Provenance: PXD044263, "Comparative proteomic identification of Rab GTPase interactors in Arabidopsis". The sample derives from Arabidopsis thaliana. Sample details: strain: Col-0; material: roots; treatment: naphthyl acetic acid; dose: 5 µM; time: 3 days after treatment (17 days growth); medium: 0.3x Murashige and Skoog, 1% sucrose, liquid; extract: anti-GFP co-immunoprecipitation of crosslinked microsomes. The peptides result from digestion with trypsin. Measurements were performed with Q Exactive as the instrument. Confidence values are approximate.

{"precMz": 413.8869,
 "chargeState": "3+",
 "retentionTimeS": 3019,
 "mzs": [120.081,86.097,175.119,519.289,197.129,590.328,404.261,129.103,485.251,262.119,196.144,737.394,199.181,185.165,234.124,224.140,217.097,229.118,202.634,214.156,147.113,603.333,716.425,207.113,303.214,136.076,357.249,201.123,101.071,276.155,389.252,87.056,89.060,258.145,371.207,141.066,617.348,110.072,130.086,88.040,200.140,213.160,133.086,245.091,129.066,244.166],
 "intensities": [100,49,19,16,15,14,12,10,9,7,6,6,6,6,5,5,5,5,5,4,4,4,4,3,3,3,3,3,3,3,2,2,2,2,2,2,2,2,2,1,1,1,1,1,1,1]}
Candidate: QLFNFADTKR 0.99
Modifications: none; Calculated monoisotopic mass: 1238.6408 Da; Intensity explained: 72%; Bond coverage: 6 of 9; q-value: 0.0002; Neutral mass: 1238.639 Da
Fragment ions: {"120.081": "F immonium", "86.097": "L/I immonium", "175.119": "y1", "519.289": "y4", "590.328": "y5", "404.261": "y3", "485.251": "b4-H2O", "262.119": "int. FN", "737.394": "y6", "234.124": "int. FN-CO", "224.140": "b2-H2O", "202.634": "y3²⁺", "214.156": "a2", "303.214": "y2", "101.071": "a1", "87.056": "N immonium", "371.207": "b3-H2O", "88.040": "D immonium"}